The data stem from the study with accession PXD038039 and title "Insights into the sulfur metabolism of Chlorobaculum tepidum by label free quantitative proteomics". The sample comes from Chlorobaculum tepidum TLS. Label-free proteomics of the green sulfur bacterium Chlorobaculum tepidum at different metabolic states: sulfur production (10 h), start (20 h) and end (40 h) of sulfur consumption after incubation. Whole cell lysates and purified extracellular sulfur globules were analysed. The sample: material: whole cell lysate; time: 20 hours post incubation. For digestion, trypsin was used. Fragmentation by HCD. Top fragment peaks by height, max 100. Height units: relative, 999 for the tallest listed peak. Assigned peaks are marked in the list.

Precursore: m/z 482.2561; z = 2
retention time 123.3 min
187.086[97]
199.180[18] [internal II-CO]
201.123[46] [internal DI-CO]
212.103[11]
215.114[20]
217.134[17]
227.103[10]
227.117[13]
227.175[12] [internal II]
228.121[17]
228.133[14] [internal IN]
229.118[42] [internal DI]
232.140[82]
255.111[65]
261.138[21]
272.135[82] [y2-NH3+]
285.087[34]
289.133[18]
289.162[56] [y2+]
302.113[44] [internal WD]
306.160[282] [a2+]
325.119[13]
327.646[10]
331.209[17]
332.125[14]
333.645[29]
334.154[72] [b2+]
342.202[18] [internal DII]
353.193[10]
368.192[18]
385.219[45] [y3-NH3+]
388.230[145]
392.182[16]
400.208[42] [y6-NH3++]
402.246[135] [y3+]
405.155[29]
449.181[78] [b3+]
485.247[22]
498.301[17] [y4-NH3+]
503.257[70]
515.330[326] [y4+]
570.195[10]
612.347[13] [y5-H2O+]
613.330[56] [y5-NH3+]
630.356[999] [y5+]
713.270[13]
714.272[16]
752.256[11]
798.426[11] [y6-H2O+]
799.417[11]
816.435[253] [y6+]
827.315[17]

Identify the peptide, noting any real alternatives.
FWDIINR, secure, 99%